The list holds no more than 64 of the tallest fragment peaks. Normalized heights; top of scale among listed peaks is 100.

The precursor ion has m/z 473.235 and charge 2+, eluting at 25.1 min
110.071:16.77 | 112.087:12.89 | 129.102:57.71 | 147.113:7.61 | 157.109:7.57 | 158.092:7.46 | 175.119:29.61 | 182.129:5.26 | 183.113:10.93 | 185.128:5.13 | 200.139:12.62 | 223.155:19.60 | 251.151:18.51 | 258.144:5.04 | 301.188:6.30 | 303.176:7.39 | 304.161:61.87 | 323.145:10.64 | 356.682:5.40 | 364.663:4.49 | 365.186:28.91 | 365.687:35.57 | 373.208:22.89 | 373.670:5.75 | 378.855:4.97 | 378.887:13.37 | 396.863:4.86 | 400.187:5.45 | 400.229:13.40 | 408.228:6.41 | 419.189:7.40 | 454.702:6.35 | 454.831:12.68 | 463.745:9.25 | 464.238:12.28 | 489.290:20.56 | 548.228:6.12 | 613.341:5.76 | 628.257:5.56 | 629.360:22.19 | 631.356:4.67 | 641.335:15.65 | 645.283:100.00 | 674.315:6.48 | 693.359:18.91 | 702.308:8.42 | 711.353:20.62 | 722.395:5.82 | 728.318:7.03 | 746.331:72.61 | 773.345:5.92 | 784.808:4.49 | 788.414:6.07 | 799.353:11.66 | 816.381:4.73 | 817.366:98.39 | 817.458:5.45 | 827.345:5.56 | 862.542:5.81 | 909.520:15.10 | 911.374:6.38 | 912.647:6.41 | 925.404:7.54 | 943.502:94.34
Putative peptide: KATPEDER
Reliability: confident
Share of listed intensity explained: 44%; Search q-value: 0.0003; Neutral mass: 944.455 Da; Order not shown by the fragments: none
Assigned peaks:
| m/z | ion |
|---|---|
| 112.087 | R-NH3 immonium |
| 157.109 | y1-H2O |
| 158.092 | y1-NH3 |
| 175.119 | y1 |
| 182.129 | b2-H2O |
| 183.113 | b2-NH3 |
| 200.139 | b2 |
| 301.188 | b3 |
| 304.161 | y2 |
| 323.145 | y5²⁺ |
| 364.663 | y6-H2O²⁺ |
| 373.670 | y6²⁺ |
| 400.187 | y7-H2O²⁺ |
| 419.189 | y3 |
| 548.228 | y4 |
| 628.257 | y5-NH3 |
| 645.283 | y5 |
| 728.318 | y6-H2O |
| 746.331 | y6 |
| 799.353 | y7-H2O |
| 817.366 | y7 |

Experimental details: Digest: trypsin. The measurements were made on Orbitrap Exploris 480.